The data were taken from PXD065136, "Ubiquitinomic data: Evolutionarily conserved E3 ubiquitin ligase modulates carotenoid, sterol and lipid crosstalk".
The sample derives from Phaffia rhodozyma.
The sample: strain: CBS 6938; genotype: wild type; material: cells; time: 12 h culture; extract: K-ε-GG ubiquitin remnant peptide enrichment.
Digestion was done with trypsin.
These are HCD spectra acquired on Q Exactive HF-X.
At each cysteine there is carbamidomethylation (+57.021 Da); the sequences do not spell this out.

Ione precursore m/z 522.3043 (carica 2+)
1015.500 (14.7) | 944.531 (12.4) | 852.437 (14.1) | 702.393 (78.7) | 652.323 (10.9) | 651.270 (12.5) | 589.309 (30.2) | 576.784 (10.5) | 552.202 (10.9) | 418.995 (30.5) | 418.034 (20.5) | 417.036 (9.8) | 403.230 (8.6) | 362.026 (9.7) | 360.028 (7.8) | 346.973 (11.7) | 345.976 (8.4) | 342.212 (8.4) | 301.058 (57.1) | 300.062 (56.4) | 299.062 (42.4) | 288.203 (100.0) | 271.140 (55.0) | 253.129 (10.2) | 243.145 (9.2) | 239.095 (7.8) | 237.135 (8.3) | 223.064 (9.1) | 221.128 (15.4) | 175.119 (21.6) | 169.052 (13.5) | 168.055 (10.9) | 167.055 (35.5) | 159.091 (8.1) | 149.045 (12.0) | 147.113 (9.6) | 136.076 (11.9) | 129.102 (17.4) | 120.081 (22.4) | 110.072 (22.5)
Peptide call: VK[GG]IWDLR (60%); else VK[GG]LWDLR (40%)
The sequence fits with Ile and with Leu.
Precursor neutral mass: 1042.594 Da
Peaks accounted for (first sequence):
159.09  immonium W
175.12  y1+
288.20  y2+
342.21  b2+
403.23  y3+
589.31  y4+
702.39  y5+
944.53  y6+